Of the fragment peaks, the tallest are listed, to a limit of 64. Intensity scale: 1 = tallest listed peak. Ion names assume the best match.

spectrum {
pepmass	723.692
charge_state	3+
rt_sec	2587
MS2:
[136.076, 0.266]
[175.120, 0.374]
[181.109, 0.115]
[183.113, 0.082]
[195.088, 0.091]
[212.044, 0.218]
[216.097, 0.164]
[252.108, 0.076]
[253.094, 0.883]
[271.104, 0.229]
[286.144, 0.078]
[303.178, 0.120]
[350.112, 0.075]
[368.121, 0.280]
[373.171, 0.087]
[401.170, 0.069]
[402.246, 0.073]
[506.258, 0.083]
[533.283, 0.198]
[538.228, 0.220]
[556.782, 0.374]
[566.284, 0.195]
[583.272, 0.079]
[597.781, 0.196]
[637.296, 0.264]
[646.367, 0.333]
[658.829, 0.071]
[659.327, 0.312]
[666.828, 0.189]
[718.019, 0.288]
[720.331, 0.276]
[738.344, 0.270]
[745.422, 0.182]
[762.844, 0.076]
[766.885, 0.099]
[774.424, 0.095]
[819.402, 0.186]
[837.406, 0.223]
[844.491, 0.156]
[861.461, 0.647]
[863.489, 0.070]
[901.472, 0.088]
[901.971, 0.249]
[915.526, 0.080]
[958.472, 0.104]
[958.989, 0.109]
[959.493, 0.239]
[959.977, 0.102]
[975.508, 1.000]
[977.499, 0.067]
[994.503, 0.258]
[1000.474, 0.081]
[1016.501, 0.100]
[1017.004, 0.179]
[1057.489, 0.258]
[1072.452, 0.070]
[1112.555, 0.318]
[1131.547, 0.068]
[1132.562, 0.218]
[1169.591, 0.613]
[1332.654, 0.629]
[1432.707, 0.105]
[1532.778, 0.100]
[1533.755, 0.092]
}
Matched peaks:
175.120  y1
303.178  y2
402.246  y3
533.283  y4
646.367  y5
774.424  y6
861.461  y7
975.508  y8
1112.555  y9
556.782  y9(2+)
1169.591  y10
1332.654  y11
666.828  y11(2+)
1532.778  y13
766.885  y13(2+)
901.472  y16(2+)
958.989  y17(2+)
1016.501  y18(2+)
253.094  b2
368.121  b3
538.228  b5
637.296  b6
738.344  b7
837.406  b8
1000.474  b9
1057.489  b10
597.781  b11(2+)
958.472  y8-NH3
350.112  b3-H2O
720.331  b7-H2O
819.402  b8-H2O
718.019  prec-NH3(3+)
195.088  int. GH
216.097  int. SQ
252.108  int. HN
401.170  int. DN[Deamidated]GL
136.076  Imm-Y
959.493  y17(2+) 13C
1017.004  y18(2+) 13C
Best hit: HDN[Deamidated]GLVTVYGHNSQIMVQR (firm)
Modifications: deamidation on N3 | Calculated monoisotopic mass: 2168.0433 Da | Explained intensity: 75% | Bonds covered: 17 of 18 | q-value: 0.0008 | Measured neutral mass: 2168.054 Da

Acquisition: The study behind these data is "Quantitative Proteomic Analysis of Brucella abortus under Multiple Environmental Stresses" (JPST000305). This sample is of Brucella abortus origin. Enzyme: trypsin. Note that the instrument was Q Exactive.